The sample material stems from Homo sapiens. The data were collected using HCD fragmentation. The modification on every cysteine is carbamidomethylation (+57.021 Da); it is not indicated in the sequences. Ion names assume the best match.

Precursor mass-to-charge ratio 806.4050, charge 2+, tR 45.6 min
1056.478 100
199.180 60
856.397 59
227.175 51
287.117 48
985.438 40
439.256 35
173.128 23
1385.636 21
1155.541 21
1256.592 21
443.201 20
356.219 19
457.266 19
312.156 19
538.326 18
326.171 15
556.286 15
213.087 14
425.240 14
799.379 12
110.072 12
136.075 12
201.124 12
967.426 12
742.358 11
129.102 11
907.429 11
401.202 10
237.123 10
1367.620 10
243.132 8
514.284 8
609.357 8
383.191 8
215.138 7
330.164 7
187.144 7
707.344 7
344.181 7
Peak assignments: 287.12 y2 +HM | 443.20 y4 +GV | 556.29 y5 +L | 742.36 y7 +GE | 799.38 y8 +G | 856.40 y9 +G | 985.44 y10 +E | 1056.48 y11 +A | 1155.54 y12 +V | 1256.59 y13 +T | 1385.64 y14 +E | 227.18 b2 +II | 356.22 b3 +E | 457.27 b4 +T | 967.43 y10-H2O | 1367.62 y14-H2O | 439.26 b4-H2O | 538.33 b5-H2O | 609.36 b6-H2O | 199.18 a2 | 173.13 int(TV-CO) | 201.12 int(TV) | 215.14 int(IE-CO) | 243.13 int(IE) | 312.16 int(ETV-H2O) | 326.17 int(IET-H2O) | 330.16 int(ETV) | 344.18 int(IET) | 401.20 int(ETVA) | 110.07 H immonium
Peptide call: IIETVAEGGGELGVHM
Match probability: 99%
Mods: none
Chemical formula: C69H114N18O24S
Calculated mass: 1610.7974 Da
Explained intensity: 88%
Backbone bonds with an ion: 11 of 15
Protein match: Ubiquitin-like-conjugating enzyme ATG3 (ATG3, Q9NT62)
Protein's organism: Homo sapiens
Precursor neutral mass: 1610.795 Da
Stretches of unproven order: G10-E11, G13-V14, H15-M16